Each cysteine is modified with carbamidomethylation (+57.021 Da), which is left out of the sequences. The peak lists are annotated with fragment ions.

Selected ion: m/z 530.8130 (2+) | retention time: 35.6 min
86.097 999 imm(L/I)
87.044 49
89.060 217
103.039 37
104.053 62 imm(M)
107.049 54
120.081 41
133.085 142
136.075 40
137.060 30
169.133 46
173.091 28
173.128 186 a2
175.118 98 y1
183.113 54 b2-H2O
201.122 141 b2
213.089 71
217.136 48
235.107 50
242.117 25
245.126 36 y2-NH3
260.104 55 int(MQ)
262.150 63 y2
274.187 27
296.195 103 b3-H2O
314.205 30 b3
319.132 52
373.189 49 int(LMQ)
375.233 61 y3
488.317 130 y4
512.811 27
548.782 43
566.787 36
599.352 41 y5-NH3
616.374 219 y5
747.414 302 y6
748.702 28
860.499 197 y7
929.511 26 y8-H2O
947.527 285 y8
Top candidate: ISLMQLLSR
Certainty: high, 99%
Mods: none
Error: +0.4 ppm
Matched intensity: 74%
Bonds covered: 8 of 8
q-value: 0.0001
Protein's organism: Saccharomyces cerevisiae
Observed mass: 1059.611 Da
Residues the ladder does not order: none

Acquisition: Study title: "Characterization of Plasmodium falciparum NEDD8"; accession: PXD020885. The specimen is from Saccharomyces cerevisiae. Sample conditions: strain: BY4741; material: anti-HA immunoprecipitate of cell lysate; genotype: wild type; treatment: anti-HA immunoprecipitation; medium: YPD; extract: in-gel tryptic digest. Cleavage enzyme: trypsin. Run on Q Exactive HF, fragmented with HCD.